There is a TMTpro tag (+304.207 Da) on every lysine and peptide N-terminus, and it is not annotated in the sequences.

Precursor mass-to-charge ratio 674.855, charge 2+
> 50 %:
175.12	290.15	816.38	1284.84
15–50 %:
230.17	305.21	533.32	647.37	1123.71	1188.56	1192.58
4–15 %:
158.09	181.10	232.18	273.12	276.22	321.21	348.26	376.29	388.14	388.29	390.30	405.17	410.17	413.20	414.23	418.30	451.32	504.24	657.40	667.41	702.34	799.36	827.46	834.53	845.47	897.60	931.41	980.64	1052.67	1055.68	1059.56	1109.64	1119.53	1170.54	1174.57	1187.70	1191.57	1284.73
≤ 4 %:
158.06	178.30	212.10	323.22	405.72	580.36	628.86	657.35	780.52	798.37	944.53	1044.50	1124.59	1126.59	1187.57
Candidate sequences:
1) IDNPTVDDR (confidence 0.99)
Mods: only the fixed ones; Elemental formula: C50[13C]7H94N14[15N]2O21; Monoisotopic mass: 1347.6955 Da; Measured neutral mass: 1347.695 Da; Peptide ends: one end was not made by the enzyme; Residues whose order the peaks leave open: P4-T5
Annotated peaks: 175.12 y1; 290.15 y2; 405.17 y3; 504.24 y4; 702.34 y6; 816.38 y7; 931.41 y8; 418.30 b1; 533.32 b2; 647.37 b3; 845.47 b5; 944.53 b6; 1059.56 b7; 158.09 y1-NH3; 273.12 y2-NH3; 388.14 y3-NH3; 798.37 y7-H2O; 799.36 y7-NH3; 827.46 b5-H2O; 390.30 a1; 212.10 NP internal; 413.20 PTVD internal; 305.21 cleaved tag

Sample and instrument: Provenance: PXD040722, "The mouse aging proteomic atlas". Sample organism: Mus musculus. Sample conditions: strain: C57BL/6J; genotype: wild type; mixed in run: ages 6, 15, 24 and 30 months. The peptides come from proteins digested with trypsin. MS used: Orbitrap Fusion Lumos.